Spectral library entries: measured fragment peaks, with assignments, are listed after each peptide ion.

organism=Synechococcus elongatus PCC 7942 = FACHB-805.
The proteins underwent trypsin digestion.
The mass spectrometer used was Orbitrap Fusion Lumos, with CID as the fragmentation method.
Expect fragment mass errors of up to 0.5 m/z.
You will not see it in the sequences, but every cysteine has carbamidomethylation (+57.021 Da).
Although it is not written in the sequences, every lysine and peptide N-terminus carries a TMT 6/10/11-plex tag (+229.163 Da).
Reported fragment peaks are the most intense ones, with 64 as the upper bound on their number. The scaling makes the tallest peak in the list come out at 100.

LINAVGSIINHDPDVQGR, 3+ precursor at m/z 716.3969
253.1 4
359.2 4
360.3 4
370.6 6
433.8 7
459.3 35 y4
460.4 6 y4+i
462.4 8 y8^2
474.3 8
490.6 6
502.8 4
506.4 4
519.4 8 y9^2
575.7 5 y10^2
632.6 4 y11^2
641.4 14 b4
642.4 5 b4+i
643.5 4
667.6 8
671.4 100 y6
672.4 37 y6+i
673.4 4
681.6 22 b11^2
688.6 6
689.5 4
698.3 6
699.2 5
705.1 14
707.2 5
710.8 6
730.2 11 b12-18^2 or b12-17^2
731.0 9
739.1 99 b12^2
740.1 29
741.5 7
786.3 23 y7
787.3 13
797.6 5 b6
798.5 4
836.5 10
837.5 4
845.2 37 b14^2
846.0 6
866.5 12 b7-18
867.5 8
884.5 13 b7
885.6 7
886.7 5
903.2 4 y17^2
923.4 16 y8
924.4 6 y8+i
958.7 5 b16^2
959.7 4
979.6 7 b8-18
997.5 14 b8
998.6 6 b8+i
1037.5 21 y9
1038.4 10 y9+i
1110.8 9 b9
1111.8 5 b9+i
1150.5 7 y10
1151.5 4 y10+i
1224.6 9 b10
1225.7 7 b10+i
Probability correct: 99%